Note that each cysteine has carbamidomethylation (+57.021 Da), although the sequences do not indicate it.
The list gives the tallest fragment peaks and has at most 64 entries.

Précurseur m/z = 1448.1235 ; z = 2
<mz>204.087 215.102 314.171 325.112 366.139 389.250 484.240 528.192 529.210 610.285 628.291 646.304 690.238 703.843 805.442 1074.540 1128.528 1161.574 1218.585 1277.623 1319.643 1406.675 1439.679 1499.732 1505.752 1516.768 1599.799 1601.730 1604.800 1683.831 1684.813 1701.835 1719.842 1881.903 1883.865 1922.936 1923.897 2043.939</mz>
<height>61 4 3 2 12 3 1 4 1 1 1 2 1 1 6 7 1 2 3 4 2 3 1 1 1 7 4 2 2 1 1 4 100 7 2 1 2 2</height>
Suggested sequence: DVVSTGSPGDN[Glycan:HexNAc2Hex6]VTIR, 90%
Modified residues: an N-glycan of composition HexNAc2Hex6 on N11
Molecular formula: C114H191N21O65
Error: +1.3 ppm
Cleavages seen: 4 of 14
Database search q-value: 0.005
Protein match: laccase (lac1, Q1W6B1)
Observed mass: 2894.232 Da
Interpreted peaks:
* 389.250 = y3
* 215.102 = b2
* 314.171 = b3
* 646.304 = b7
* 484.240 = b5-H2O
* 628.291 = b7-H2O
* 204.087 = HexNAc
* 366.139 = HexHexNAc
* 528.192 = Hex2HexNAc
* 1516.768 = Y0
* 1719.842 = Y1

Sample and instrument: The biological material was derived from Coriolopsis gallica. Sample details: strain: CLBE55 (BRFM 3473); material: culture supernatant (secretome); medium: M7 medium with 300 µM CuSO4. Digestion protease: trypsin. Data acquired on Q Exactive HF.